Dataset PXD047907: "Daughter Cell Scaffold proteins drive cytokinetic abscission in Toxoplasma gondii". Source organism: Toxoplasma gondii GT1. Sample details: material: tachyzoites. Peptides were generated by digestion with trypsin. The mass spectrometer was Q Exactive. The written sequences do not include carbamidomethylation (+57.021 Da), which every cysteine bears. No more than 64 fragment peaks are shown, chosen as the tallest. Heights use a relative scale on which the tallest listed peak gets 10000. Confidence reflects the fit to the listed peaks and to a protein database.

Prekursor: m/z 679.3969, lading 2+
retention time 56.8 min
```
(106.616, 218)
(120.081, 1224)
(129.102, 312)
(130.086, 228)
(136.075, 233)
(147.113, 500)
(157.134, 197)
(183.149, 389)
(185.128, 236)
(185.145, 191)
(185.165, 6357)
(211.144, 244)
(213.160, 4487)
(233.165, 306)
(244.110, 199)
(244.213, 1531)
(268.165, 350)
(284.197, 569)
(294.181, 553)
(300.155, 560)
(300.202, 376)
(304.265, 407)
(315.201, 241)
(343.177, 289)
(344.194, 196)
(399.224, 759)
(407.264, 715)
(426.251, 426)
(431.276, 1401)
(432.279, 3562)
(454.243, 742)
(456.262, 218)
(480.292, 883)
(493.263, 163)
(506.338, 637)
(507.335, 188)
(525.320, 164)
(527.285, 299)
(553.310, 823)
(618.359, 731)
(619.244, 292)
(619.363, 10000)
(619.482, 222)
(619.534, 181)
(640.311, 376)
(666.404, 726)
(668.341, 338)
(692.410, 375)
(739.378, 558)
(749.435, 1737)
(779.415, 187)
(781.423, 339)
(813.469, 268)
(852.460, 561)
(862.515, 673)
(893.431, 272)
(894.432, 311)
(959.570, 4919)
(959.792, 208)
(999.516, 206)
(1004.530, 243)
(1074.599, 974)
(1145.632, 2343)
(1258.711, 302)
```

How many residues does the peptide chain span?
Length: 12 residues.

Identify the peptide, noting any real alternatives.
VLADPLGWVLFK - 99%

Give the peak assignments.
120.08 -> imm. F | 129.10 -> y1-H2O+ | 130.09 -> y1-NH3+ | 147.11 -> y1+ | 157.13 -> LA-CO internal | 183.15 -> PL-CO internal | 185.13 -> LA internal | 185.17 -> a2+ | 211.14 -> PL internal | 213.16 -> b2+ | 244.11 -> GW internal | 268.17 -> PLG internal | 284.20 -> b3+ | 294.18 -> y2+ | 300.16 -> LAD internal | 343.18 -> GWV internal | 399.22 -> b4+ | 407.26 -> y3+ | 454.24 -> PLGW internal | 456.26 -> LGWV internal | 480.29 -> y8++ | 506.34 -> y4+ | 553.31 -> PLGWV internal | 692.41 -> y5+ | 749.44 -> y6+ | 852.46 -> b8+ | 862.52 -> y7+ | 959.57 -> y8+ | 1074.60 -> y9+ | 1145.63 -> y10+ | 1258.71 -> y11+

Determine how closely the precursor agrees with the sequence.
Since the calculated m/z is 679.3976, the error works out to -1.0 ppm.